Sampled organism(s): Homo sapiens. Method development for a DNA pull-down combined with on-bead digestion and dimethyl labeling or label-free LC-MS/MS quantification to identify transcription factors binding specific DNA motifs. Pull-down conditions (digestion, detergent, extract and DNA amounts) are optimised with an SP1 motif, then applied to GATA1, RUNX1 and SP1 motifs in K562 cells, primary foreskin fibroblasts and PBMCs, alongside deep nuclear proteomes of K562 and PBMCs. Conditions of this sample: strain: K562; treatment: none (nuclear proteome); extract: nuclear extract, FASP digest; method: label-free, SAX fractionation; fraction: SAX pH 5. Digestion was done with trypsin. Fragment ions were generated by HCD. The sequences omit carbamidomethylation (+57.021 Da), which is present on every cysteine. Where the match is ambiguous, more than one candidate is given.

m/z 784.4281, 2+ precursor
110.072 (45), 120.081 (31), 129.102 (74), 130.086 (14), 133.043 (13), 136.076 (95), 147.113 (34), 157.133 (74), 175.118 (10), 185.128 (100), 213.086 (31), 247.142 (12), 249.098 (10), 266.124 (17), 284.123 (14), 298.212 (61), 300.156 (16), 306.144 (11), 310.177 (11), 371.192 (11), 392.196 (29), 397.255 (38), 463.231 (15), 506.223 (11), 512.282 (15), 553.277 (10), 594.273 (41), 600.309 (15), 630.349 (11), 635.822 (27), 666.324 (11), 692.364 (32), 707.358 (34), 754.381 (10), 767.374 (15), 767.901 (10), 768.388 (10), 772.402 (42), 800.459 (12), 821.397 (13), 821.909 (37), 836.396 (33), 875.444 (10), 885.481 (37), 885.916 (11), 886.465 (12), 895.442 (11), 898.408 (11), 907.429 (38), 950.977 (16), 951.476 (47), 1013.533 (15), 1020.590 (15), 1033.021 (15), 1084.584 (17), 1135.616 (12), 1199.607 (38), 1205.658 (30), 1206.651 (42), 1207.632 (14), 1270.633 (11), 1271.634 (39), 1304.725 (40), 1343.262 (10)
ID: ALLADAQLM(ox)LDHLK
Confidence: 99%
Elemental formula: C69H118N18O21S | Theoretical neutral mass: 1566.8440 Da | Mass error: -1.5 ppm | Bond coverage: 10 of 13 | Organism: Homo sapiens | Observed mass: 1566.842 Da
Fragment annotation:
110.072  imm(H)
129.102  y1-H2O
130.086  y1-NH3
147.113  y1
157.133  a2
185.128  b2
298.212  b3
300.156  int. LAD
371.192  int. LADA
397.255  y3
512.282  y4
600.309  y10++
635.822  y11++
692.364  y12++
754.381  y6-H2O
772.402  y6
885.481  y7
1013.533  y8
1084.584  y9
1199.607  y10
1206.651  y11-CH4SO
1270.633  y11